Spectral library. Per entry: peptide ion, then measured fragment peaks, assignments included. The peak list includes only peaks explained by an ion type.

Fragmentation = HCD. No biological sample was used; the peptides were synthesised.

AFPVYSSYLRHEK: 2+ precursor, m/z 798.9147
120.081 2 immonium F
129.102 2 y1-H2O
147.113 3 y1
191.118 7 a2
219.112 6 b2
316.165 6 b3
413.215 5 y3
591.800 5 y9^2+
680.850 5 y11-H2O^2+
681.353 7 y11-NH3^2+
689.859 100 y11^2+
725.857 6 b12^2+
726.362 7 b12^2+ isotope
763.388 4 y12^2+
789.903 10 p-H2O^2+
790.409 16 p-H2O^2+ isotope
845.462 3 y6
932.489 4 y7
1019.526 13 y8
1182.583 11 y9
1281.658 3 y10
1378.709 9 y11
Posterior probability: 99%

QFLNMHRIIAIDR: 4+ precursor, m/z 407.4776
110.071 4 immonium H
120.081 33 immonium F
157.133 4 internal IA-CO
175.119 19 y1
185.128 3 internal IA
199.180 9 internal II-CO
227.175 4 internal II
228.135 6 internal LN
233.165 11 internal FL-CO
261.159 4 internal FL
290.146 22 y2
331.870 7 y8^3+
371.207 4 b3-H2O
372.191 3 b3-NH3
375.463 4 y12^4+
375.550 9 y9^3+
402.975 100 p-H2O^4+
403.226 94 y3
413.564 30 y10^3+
428.772 18 y7^2+
451.259 52 y11^3+
455.229 6 b7-H2O^2+
455.721 10 b7-NH3^2+
474.266 28 y4
484.929 3 b12^3+
485.247 9 b4-H2O
497.301 49 y8^2+
500.283 15 y12^3+
511.772 6 b8-H2O^2+
512.264 12 b8-NH3^2+
562.821 28 y9^2+
568.314 9 b9-H2O^2+
568.806 10 b9-NH3^2+
587.349 14 y5
603.832 8 b10-H2O^2+
604.322 13 b10-NH3^2+
619.843 39 y10^2+
676.386 6 y11^2+
700.432 3 y6
Posterior probability: 99%